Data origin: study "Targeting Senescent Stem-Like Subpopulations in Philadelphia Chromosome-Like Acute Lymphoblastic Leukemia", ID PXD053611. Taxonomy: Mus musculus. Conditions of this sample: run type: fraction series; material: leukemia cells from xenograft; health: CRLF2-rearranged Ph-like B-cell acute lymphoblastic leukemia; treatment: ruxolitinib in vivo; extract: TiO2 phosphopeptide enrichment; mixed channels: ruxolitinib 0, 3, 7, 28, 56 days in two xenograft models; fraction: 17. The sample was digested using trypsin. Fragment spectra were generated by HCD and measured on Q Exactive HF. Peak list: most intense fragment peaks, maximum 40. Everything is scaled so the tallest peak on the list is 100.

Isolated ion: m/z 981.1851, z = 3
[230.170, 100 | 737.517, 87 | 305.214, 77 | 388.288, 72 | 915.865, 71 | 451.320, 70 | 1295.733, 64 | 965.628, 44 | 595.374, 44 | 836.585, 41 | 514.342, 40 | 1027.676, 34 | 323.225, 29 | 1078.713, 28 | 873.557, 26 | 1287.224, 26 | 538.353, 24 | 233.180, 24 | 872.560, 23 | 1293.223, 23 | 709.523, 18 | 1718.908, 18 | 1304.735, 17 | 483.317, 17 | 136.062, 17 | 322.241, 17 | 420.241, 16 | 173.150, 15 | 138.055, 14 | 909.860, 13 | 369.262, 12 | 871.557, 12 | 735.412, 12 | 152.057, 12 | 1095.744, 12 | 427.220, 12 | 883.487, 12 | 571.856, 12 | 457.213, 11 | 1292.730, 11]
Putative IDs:
1. [TMTpro]-K[TMTpro]VELS[Phospho]ES[Phospho]EEDK[TMTpro]GSK[TMTpro] (confidence 99%)
PTMs: a TMTpro tag on the N-terminus, a TMTpro tag on K1, phosphorylation on S5, phosphorylation on S7, a TMTpro tag on K11 and a TMTpro tag on K14; Precursor mass error: +3.2 ppm; Matched intensity: 46%; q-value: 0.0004
Peaks accounted for: y1+ = 451.320; y2+ = 538.353; y3+ = 595.374; y4+ = 1027.676; y4++ = 514.342; y5++ = 571.856; b1+ = 737.517; b1++ = 369.262; b2+ = 836.585; b3+ = 965.628; b3++ = 483.317; b4+ = 1078.713; y8-H3PO4++ = 735.412; a1+ = 709.523; intact tag = 305.214